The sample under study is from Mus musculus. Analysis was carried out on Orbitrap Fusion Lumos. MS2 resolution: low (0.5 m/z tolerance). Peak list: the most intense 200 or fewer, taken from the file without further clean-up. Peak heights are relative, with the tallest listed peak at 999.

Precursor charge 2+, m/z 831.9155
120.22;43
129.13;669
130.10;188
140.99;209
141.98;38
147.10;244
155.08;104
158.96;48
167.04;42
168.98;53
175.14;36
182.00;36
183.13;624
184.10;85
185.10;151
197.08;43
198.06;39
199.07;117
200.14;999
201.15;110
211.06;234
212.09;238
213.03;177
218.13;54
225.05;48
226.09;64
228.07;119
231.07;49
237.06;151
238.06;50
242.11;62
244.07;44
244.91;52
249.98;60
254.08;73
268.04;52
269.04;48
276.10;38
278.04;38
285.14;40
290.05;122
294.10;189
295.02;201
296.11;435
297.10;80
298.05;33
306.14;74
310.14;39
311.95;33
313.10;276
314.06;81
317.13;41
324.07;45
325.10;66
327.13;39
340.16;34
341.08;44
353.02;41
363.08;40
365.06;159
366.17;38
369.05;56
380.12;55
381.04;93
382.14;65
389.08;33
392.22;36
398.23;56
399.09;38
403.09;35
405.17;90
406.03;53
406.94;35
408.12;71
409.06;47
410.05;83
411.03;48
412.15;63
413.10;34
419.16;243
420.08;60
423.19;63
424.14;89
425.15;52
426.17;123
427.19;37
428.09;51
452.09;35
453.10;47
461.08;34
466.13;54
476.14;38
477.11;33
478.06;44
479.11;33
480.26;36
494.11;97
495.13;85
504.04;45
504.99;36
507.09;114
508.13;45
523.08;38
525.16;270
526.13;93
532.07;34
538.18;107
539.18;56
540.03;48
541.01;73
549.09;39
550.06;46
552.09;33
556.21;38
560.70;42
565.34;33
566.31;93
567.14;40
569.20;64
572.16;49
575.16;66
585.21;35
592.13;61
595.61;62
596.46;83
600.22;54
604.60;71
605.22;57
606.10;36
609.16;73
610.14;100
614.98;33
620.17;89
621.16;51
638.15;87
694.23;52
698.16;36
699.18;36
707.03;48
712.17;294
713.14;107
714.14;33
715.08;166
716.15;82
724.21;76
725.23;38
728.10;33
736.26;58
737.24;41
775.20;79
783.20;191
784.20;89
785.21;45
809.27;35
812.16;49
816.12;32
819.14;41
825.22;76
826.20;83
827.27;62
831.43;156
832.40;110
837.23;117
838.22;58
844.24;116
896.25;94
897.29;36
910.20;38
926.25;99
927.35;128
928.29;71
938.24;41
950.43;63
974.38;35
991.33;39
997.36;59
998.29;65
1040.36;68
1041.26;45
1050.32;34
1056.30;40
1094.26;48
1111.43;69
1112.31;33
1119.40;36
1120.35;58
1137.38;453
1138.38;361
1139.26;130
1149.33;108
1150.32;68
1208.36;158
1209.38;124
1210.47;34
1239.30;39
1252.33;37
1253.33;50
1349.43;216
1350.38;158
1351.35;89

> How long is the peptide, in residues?
Residue count: 14.

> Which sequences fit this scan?
EALPQDLEIQVIS(ph)K
Probability: 0.95
Lower-ranked matches: -

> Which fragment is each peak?
129.13: y1-H2O; 147.10: y1; 183.13: b2-H2O; 296.11: b3-H2O; 410.05: y3-NH3; 428.09: y4-H3PO4; 556.21: y5-H3PO4; 896.25: y7 or b8; 1119.40: b10-H2O; 1120.35: b10-NH3; 1137.38: b10; 1138.38: b10 isotope; 1349.43: y11 or b12

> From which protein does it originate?
Glutathione S-transferase C-terminal domain-containing protein (Gstcd, Q5RL51), residues 66 to 79.

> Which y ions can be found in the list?
y1.